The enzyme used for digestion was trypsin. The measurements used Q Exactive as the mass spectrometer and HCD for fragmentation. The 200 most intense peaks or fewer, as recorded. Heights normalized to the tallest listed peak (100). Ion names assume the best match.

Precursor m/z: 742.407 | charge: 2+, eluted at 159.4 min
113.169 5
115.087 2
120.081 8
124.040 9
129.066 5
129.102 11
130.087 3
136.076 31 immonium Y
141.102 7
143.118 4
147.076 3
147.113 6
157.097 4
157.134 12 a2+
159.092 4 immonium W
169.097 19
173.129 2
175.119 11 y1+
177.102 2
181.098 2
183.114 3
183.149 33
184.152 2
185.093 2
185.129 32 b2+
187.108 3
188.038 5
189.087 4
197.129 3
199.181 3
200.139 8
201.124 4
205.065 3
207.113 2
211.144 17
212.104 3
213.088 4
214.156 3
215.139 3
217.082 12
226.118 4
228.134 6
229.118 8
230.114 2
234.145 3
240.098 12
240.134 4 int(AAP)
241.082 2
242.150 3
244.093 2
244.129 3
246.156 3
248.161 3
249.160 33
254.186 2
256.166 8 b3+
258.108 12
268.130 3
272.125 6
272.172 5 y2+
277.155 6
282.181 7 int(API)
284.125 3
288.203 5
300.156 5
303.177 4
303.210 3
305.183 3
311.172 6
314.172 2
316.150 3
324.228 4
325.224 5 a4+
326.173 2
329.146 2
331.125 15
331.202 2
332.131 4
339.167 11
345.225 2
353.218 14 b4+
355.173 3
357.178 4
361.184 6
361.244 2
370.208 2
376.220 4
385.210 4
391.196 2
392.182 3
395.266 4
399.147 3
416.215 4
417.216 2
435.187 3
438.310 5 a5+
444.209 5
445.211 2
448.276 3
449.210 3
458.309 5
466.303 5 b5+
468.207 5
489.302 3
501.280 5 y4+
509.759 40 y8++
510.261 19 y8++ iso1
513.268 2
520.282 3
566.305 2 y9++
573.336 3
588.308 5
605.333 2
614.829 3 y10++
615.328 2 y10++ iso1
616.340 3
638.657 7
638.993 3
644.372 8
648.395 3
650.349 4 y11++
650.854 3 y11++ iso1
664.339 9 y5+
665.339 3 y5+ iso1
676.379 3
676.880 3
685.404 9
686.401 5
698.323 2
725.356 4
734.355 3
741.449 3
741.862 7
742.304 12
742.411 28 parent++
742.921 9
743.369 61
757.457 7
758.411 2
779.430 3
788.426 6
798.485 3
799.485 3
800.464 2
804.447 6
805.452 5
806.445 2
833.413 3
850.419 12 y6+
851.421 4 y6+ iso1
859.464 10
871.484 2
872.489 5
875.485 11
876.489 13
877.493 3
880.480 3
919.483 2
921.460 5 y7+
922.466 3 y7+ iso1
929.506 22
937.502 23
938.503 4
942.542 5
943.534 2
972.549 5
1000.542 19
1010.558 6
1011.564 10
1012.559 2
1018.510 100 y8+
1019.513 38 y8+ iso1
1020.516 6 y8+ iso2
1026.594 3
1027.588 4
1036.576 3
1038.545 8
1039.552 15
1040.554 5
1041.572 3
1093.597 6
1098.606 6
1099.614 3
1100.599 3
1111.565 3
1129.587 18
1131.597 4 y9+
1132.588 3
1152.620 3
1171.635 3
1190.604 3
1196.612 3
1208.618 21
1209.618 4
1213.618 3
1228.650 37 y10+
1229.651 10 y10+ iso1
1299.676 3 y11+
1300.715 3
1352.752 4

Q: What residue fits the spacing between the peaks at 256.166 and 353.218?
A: With a residue mass of 97.053, proline (P) matches the gap of 97.052.

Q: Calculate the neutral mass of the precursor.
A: The value is 1482.799 Da, the product of (m/z − 1.00728) and 2.

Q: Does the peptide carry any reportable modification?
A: No reportable modification.

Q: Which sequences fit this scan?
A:
- IAAPIPAWYTQPR (almost certain)
Probably mixed in: EQVEAGDIADLVAR, charge 2, m/z 743.38; its peaks: y2+ 246.156, b2+ 258.108, y3+ 345.225, b3+ 357.178, y4+ 458.309, y5+ 573.336, y6+ 644.372, y7+ 757.457, y8+ 872.489, y9+ 929.506, y10+ 1000.542, y11+ 1129.587